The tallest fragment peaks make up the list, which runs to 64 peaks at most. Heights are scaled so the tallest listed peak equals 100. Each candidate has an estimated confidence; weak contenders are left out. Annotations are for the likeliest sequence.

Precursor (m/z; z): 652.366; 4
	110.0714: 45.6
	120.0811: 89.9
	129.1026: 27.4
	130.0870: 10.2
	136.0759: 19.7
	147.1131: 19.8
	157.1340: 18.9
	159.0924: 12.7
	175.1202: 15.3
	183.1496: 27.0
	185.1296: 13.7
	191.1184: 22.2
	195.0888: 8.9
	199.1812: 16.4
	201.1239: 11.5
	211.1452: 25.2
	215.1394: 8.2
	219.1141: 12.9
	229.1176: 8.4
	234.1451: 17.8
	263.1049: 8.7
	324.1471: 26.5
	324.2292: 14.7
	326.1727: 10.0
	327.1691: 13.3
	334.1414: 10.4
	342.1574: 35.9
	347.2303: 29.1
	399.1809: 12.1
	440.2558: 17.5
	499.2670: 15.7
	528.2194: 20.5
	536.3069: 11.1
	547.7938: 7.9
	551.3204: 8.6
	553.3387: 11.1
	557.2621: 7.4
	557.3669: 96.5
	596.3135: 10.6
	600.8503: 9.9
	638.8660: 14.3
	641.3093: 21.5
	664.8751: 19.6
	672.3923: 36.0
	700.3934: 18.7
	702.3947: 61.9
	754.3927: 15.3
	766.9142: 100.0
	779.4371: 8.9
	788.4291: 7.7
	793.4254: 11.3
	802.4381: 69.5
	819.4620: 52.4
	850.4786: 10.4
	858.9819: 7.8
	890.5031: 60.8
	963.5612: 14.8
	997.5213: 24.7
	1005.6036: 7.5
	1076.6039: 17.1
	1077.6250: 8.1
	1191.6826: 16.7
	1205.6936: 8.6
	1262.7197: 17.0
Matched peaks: [(147.1131, "y1"), (234.1451, "y2"), (347.2303, "y3"), (557.3669, "y5"), (672.3923, "y6"), (819.4620, "y7"), (890.5031, "y8"), (850.4786, "y23 3+"), (342.1574, "b3"), (399.1809, "b4"), (528.2194, "b5"), (641.3093, "b6"), (754.3927, "b7"), (997.5213, "b9"), (499.2670, "b9 2+"), (547.7938, "b10 2+"), (596.3135, "b11 2+"), (702.3947, "b13 2+"), (766.9142, "b14 2+"), (802.4381, "b15 2+"), (858.9819, "b16 2+"), (129.1026, "y1-H2O"), (130.0870, "y1-NH3"), (324.1471, "b3-H2O"), (793.4254, "b15-H2O 2+"), (157.1340, "int AI-CO"), (183.1496, "int PL-CO"), (185.1296, "int AI"), (191.1184, "int AF-CO"), (195.0888, "int HG"), (201.1239, "int LS"), (211.1452, "int PL"), (219.1141, "int AF"), (229.1176, "int VE"), (263.1049, "int FD"), (324.2292, "int PIL"), (326.1727, "int DPI"), (334.1414, "int AFD"), (536.3069, "int PPLVE"), (110.0714, "imm. H"), (120.0811, "imm. F")]
Call: GFHGEILSRPPLVEAIAFDPILSK (0.99)
Calculated mass: 2605.4268 Da | Bonds covered: 19 of 23 | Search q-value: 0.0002 | Precursor neutral mass: 2605.435 Da

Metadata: Proteins were cut into peptides with trypsin. Dissociation method: HCD.